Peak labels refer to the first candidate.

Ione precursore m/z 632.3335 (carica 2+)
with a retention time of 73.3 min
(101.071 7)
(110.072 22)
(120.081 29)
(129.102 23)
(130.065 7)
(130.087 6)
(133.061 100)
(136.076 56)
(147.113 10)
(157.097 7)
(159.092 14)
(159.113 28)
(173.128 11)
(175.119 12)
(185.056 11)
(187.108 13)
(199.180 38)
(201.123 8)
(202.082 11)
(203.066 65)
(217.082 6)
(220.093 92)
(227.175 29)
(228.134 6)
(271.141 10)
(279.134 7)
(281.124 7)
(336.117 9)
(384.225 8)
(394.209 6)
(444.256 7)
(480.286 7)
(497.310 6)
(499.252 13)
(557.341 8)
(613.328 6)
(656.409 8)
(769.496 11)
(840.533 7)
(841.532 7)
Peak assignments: int VG-28 at 129.102, y1 at 133.061, imm Y at 136.076, int VG at 157.097, int VS-28 at 159.113, int VS at 187.108, a2 at 199.180, y2-18 at 202.082, y2-17 at 203.066, y2 at 220.093, b2 at 227.175, int NL at 228.134, int VGN at 271.141, int DYG at 336.117, int IVGN at 384.225, b5-17 at 480.286, b5 at 497.310
Suggested sequence: LIVGNLDYGVSN (0.80) / other (0.20)
Precursor neutral mass: 1262.652 Da

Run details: The sample was taken from Drosophila melanogaster. The peptides come from proteins digested with trypsin. The peptide ions were fragmented by HCD; the mass spectrometer was Q Exactive.